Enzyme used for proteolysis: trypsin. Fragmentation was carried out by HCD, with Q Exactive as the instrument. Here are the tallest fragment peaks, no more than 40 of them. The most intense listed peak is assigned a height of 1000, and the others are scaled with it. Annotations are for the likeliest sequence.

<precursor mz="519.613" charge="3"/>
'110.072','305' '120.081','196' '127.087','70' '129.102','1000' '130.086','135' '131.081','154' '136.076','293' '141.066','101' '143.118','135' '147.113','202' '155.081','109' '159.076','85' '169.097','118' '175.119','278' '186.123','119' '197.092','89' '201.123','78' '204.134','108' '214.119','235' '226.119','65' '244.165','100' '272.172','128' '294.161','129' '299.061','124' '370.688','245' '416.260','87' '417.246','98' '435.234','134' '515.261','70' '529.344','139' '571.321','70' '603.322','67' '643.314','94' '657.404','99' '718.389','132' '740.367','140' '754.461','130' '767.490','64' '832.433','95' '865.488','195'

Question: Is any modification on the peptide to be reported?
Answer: Yes. Modification(s): carbamidomethylation on the N-terminus.

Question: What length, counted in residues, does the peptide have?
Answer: Number of residues: 13.

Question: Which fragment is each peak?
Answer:
- 175.119: y1
- 416.260: y3
- 529.344: y4
- 657.404: y5
- 754.461: y6
- 159.076: b1
- 865.488: y7-NH3
- 131.081: a1

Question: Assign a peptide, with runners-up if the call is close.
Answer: (cam)-TKEAGMQPQLQIR
Posterior probability: 85%
Other candidates: n/a

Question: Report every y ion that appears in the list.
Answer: y1, y3, y4, y5 and y6.

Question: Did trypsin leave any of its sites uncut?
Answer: Total missed: 1 (after K2).